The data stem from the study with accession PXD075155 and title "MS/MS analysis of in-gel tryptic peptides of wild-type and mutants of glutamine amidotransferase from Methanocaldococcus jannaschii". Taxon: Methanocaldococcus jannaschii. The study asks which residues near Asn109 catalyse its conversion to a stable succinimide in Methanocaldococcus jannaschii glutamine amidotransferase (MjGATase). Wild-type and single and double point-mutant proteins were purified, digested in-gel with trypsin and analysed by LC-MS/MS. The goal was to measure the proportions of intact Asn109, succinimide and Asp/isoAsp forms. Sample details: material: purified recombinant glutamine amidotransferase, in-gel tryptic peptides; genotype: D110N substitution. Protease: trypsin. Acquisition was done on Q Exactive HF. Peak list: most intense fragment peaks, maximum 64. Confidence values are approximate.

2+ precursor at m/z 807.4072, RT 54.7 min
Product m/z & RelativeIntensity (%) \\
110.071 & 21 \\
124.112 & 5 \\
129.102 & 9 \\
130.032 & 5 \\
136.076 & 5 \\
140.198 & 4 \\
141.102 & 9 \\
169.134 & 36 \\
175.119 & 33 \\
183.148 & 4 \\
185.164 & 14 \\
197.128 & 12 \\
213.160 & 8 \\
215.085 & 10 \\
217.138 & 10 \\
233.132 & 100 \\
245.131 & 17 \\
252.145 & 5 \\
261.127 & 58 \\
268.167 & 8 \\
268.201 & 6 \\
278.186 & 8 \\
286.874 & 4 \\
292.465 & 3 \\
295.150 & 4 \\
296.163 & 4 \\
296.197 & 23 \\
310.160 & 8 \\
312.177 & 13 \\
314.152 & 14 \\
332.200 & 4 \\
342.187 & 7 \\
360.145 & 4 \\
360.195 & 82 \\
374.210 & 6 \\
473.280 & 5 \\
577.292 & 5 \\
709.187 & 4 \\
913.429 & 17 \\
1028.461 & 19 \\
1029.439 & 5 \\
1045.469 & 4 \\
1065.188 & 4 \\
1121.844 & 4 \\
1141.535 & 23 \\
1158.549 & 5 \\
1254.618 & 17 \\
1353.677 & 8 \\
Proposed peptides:
1. M[Oxidation]IVILDN[Ammonia-loss]GGQYVHR	weak, 45%
2. M[Oxidation]IVILDNGGQ[Ammonia-loss]YVHR	very weak, 25%
Same sequence; the site is what is uncertain.
Fragment assignments (best match): {"110.071": "immonium H", "136.076": "immonium Y", "175.119": "y1", "185.164": "int. IV-CO", "197.128": "b2-CH4SO", "213.160": "int. IV", "233.132": "a2", "261.127": "b2", "295.150": "y2-NH3", "296.197": "b3-CH4SO", "312.177": "y2", "332.200": "a3", "342.187": "b3-H2O", "360.195": "b3", "473.280": "b4", "913.429": "y8", "1028.461": "y9", "1141.535": "y10", "1254.618": "y11", "1353.677": "y12"}